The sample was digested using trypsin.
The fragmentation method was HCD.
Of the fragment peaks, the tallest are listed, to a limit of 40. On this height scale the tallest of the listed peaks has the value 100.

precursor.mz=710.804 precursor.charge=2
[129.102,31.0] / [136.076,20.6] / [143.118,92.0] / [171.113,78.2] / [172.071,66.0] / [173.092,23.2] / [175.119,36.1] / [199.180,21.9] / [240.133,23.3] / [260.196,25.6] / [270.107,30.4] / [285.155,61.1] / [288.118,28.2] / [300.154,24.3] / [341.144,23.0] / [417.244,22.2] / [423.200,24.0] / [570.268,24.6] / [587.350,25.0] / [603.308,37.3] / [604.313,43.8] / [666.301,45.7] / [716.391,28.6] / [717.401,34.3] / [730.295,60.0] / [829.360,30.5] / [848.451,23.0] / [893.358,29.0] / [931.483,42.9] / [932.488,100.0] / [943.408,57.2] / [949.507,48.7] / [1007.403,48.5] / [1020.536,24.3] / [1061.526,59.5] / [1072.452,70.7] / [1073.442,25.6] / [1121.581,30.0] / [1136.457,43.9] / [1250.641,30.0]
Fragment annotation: imm Y (136.076), b2 (172.071), y1 (175.119), b3 (285.155), y3 (423.200), y4 (570.268), y5-CH4SO (666.301), y5 (730.295), y6-CH4SO (829.360), y6 (893.358), y7-CH4SO (943.408), y7 (1007.403), y8-CH4SO (1072.452), y8 (1136.457)
Sequences that fit: {"NGLENYC[Carbamidomethyl]FTM[Oxidation]R": "high"}
PTMs: carbamidomethylation on C7 and oxidation on M10
Elemental formula: C59H89N17O20S2
Monoisotopic mass: 1419.5911 Da
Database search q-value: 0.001
Order taken from the database: N1-G2, T9-M10
Looks chimeric with: AVETATNFAQQKL (2+, m/z 710.88): b2 (171.113), y2 (260.196), b3 (300.154), y5 (587.350), y8 (949.507), y11 (1250.641)